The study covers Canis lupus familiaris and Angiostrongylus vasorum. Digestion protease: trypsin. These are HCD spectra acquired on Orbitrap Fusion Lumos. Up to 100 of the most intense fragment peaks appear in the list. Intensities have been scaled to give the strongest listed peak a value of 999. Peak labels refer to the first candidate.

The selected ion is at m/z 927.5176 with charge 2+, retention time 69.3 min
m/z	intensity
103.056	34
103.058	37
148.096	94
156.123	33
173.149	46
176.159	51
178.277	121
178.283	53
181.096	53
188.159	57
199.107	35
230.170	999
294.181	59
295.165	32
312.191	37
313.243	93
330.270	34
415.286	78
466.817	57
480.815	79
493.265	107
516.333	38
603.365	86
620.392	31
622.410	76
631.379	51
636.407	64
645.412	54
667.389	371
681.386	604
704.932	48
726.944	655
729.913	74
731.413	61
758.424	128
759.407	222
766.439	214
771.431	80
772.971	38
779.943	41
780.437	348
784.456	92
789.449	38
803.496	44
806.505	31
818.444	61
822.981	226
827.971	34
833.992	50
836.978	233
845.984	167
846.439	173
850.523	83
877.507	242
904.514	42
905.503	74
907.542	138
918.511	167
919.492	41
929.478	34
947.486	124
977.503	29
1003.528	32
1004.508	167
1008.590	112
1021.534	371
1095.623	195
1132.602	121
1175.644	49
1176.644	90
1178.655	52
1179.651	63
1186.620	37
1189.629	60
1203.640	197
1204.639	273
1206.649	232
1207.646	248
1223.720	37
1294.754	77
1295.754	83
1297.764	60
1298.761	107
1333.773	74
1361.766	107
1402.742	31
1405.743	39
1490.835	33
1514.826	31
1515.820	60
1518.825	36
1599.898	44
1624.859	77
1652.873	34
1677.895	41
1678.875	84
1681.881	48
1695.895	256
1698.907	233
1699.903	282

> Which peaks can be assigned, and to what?
* 230.170 = cleaved tag
* 294.181 = internal-PTL-18
* 295.165 = y2
* 312.191 = internal-PTL
* 493.265 = y4
* 516.333 = internal-TGK[+229.1629]
* 603.365 = internal-STGK[+229.1629]
* 681.386 = b8^2+
* 729.913 = b9^2+
* 731.413 = a4
* 759.407 = b4
* 771.431 = b10-18^2+
* 780.437 = b10^2+
* 818.444 = a5
* 827.971 = b11-18^2+
* 836.978 = b11^2+
* 846.439 = b5
* 850.523 = y5
* 907.542 = y6
* 918.511 = precursor-18^2+
* 919.492 = a6
* 929.478 = b6-18
* 947.486 = b6
* 1004.508 = b7
* 1008.590 = y7
* 1095.623 = y8
* 1333.773 = a8
* 1361.766 = b8

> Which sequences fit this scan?
[+229.1629]-SVDK[+100.0160]STGK[+229.1629]PTLY
Estimated confidence: 0.90
Alternatives: n/a